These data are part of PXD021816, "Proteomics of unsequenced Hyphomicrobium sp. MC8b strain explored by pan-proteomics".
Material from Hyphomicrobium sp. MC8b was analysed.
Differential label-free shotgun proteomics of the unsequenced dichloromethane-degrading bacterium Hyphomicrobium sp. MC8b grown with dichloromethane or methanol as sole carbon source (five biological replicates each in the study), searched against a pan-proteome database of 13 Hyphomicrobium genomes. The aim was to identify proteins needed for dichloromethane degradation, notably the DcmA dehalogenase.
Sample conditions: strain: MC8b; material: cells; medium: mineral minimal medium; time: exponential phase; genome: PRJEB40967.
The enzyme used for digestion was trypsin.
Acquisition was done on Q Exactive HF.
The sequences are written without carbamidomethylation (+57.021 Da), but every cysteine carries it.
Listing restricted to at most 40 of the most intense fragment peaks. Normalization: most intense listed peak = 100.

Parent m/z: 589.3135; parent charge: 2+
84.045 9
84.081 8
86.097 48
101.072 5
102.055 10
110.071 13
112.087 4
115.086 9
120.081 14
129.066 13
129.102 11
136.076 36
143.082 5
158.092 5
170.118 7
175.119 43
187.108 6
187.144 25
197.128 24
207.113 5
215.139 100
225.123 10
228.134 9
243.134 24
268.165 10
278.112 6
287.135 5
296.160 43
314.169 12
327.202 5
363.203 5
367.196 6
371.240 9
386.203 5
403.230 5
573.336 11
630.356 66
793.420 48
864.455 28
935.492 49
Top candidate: EIAAYGGLVER, 0.99
Modifications: none | Formula: C52H84N14O17 | Explained intensity: 80% | Bonds covered: 7 of 10
Peak identities: immonium E-H2O (84.045); immonium L/I (86.097); a1 (102.055); immonium R-NH3 (112.087); internal-AA-CO (115.086); immonium Y (136.076); internal-AA (143.082); y1-NH3 (158.092); y1 (175.119); a2 (215.139); b2-H2O (225.123); internal-GGL (228.134); b2 (243.134); internal-YGG (278.112); y2-NH3 (287.135); b3-H2O (296.160); b3 (314.169); internal-GGLV (327.202); b4-H2O (367.196); y3-NH3 (386.203); y3 (403.230); y5 (573.336); y6 (630.356); y7 (793.420); y8 (864.455); y9 (935.492)